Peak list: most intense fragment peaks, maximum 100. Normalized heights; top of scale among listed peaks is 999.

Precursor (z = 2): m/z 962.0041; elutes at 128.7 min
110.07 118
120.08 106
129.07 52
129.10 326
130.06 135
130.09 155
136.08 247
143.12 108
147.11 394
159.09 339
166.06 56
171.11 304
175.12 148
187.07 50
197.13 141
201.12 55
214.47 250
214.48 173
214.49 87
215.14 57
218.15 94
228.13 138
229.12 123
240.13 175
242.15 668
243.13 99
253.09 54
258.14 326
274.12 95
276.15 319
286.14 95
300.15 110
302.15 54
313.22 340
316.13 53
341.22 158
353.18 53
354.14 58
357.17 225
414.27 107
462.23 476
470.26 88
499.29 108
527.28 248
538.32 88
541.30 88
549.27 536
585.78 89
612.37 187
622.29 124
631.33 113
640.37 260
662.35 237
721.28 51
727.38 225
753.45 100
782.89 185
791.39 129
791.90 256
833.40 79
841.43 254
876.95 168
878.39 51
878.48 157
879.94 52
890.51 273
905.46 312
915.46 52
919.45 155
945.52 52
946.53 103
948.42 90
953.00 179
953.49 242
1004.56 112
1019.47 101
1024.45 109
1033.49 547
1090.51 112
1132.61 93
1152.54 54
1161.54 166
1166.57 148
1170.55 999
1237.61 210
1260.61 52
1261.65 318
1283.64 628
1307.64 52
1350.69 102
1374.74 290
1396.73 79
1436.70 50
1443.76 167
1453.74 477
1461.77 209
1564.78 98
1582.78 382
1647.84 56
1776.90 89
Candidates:
#1 IGAVEGLLHNQELSWEK (prob. 0.99)
Modifications: none; Calculated monoisotopic mass: 1921.9898 Da; Precursor error: +2.0 ppm; Intensity explained: 78%; Cleavages seen: 16 of 16; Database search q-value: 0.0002
Peak identities: [(147.11, "y1 +K"), (276.15, "y2 +E"), (462.23, "y3 +W"), (549.27, "y4 +S"), (662.35, "y5 +L"), (791.39, "y6 +E"), (919.45, "y7 +Q"), (1033.49, "y8 +N"), (1170.55, "y9 +H"), (585.78, "y9++"), (1283.64, "y10 +L"), (1396.73, "y11 +L"), (1453.74, "y12 +G"), (727.38, "y12++"), (1582.78, "y13 +E"), (791.90, "y13++"), (841.43, "y14++ +V"), (876.95, "y15++ +A"), (905.46, "y16++ +G"), (171.11, "b2 +IG"), (242.15, "b3 +A"), (341.22, "b4 +V"), (470.26, "b5 +E"), (527.28, "b6 +G"), (640.37, "b7 +L"), (753.45, "b8 +L"), (890.51, "b9 +H"), (1004.56, "b10 +N"), (1132.61, "b11 +Q"), (1261.65, "b12 +E"), (631.33, "b12++"), (1374.74, "b13 +L"), (1461.77, "b14 +S"), (1647.84, "b15 +W"), (1776.90, "b16 +E"), (129.10, "y1-H2O"), (130.09, "y1-NH3"), (258.14, "y2-H2O"), (1152.54, "y9-H2O"), (1564.78, "y13-H2O"), (782.89, "y13-H2O++"), (1443.76, "b14-H2O"), (879.94, "b16-H2O++"), (143.12, "a2"), (313.22, "a4"), (499.29, "a6"), (612.37, "a7"), (953.00, "precursor-H2O++"), (953.49, "precursor-NH3++"), (129.07, "internal GA"), (187.07, "internal EG"), (201.12, "internal LS"), (215.14, "internal EL-CO"), (228.13, "internal GAV"), (229.12, "internal VE"), (243.13, "internal EL"), (274.12, "internal SW"), (286.14, "internal VEG"), (300.15, "internal AVE"), (316.13, "internal WE"), (357.17, "internal GAVE"), (110.07, "imm. H"), (159.09, "imm. W")]

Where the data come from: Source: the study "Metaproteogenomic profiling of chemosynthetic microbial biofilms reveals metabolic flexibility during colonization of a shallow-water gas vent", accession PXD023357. Sample details: organism: microbial mat metagenome (Epsilon- and Gammaproteobacteria); material: filamentous microbial biofilm; setting: shallow-water marine gas vent, about 3 m depth; extract: total protein, Laemmli buffer and urea, in-gel trypsin digest; method: label-free nanoLC-MS/MS, C18, Q Exactive HF, data-dependent acquisition. Protease: trypsin.